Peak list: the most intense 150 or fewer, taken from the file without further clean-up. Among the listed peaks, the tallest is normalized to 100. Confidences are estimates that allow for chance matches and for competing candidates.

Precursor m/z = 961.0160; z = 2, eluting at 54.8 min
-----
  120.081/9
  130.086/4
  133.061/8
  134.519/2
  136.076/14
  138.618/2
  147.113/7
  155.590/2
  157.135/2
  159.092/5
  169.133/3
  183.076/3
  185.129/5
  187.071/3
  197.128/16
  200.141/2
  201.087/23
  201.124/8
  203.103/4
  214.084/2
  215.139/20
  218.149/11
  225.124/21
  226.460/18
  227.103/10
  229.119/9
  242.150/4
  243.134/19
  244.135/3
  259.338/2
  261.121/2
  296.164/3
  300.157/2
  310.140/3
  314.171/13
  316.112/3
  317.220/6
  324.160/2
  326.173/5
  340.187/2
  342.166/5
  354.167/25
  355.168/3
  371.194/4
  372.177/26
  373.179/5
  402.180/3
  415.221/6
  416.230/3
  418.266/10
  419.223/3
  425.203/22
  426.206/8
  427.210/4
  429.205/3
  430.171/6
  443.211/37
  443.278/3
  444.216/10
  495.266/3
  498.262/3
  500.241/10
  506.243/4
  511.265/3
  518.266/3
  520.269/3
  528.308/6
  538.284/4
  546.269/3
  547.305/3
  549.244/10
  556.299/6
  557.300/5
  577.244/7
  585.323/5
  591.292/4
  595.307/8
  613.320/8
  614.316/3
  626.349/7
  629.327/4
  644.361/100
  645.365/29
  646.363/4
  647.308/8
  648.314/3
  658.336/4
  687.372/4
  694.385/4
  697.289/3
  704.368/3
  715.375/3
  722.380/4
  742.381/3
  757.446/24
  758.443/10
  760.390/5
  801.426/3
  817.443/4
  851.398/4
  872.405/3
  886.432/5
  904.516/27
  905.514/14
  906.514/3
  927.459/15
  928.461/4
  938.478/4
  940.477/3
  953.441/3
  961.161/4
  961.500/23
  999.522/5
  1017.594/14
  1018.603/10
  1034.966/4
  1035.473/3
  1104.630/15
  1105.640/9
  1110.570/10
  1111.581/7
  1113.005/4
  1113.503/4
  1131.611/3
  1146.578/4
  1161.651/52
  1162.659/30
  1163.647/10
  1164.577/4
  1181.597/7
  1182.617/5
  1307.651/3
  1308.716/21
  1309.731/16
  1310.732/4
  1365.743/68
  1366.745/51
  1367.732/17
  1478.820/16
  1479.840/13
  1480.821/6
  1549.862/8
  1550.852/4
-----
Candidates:
#1 EIEALGFGSLFLPETVAK [99%]
Molecular formula: C90H141N19O27 | Monoisotopic mass: 1920.0244 Da | Explained intensity: 69% | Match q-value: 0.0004 | Residues whose order the peaks leave open: E1-I2
Explained peaks: 644.361 -> y6, 1365.743 -> y13, 1161.651 -> y11, 1366.745 -> y13 isotope, 443.211 -> b4, 1162.659 -> y11 isotope, 645.365 -> y6 isotope, 904.516 -> y8, 372.177 -> b3, 354.167 -> b3-18, 757.446 -> y7, 201.087 -> int(EA), 425.203 -> b4-18, 1308.716 -> y12, 225.124 -> b2-18, 215.139 -> a2, 243.134 -> b2, 1478.820 -> y14, 1309.731 -> y12 isotope, 1104.630 -> y10, 1017.594 -> y9, 905.514 -> y8 isotope, 314.171 -> int(IEA), 218.149 -> y2, 1018.603 -> y9 isotope, 758.443 -> y7 isotope, 227.103 -> int(PE), 444.216 -> b4 isotope, 418.266 -> y4, 1105.640 -> y10 isotope, 120.081 -> F immonium, 595.307 -> b6-18, 201.124 -> y2-17, 613.320 -> b6, 1549.862 -> y15, 426.206 -> b4-18 isotope, 147.113 -> y1, 626.349 -> y6-18, 556.299 -> b5, 317.220 -> y3, 415.221 -> a4, 999.522 -> b10-18, 886.432 -> b9-18, 185.129 -> int(AL), 760.390 -> b7, 557.300 -> b5 isotope, 585.323 -> a6, 373.179 -> b3 isotope, 427.210 -> b4-18 2nd isotope, 130.086 -> y1-17, 371.194 -> int(EALG), 538.284 -> b5-18, 1146.578 -> b11-18, 646.363 -> y6 2nd isotope, 242.150 -> int(ALG), 1164.577 -> b11, 1310.732 -> y12 2nd isotope, 906.514 -> y8 2nd isotope, 355.168 -> b3-18 isotope, 742.381 -> b7-18, 244.135 -> b2 isotope, 547.305 -> y5, 183.076 -> int(EA-18), 200.141 -> y2-18, 340.187 -> int(LPE), 157.135 -> int(AL-28)

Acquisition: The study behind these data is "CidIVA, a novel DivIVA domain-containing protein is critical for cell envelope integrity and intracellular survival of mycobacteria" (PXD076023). Conditions of this sample: organism: Mycobacterium smegmatis; material: cell lysate immunoprecipitate; treatment: anti-FLAG pull-down; time: 12 h growth. Protein digestion was performed with trypsin. Recorded with HCD fragmentation (instrument: orbitrap).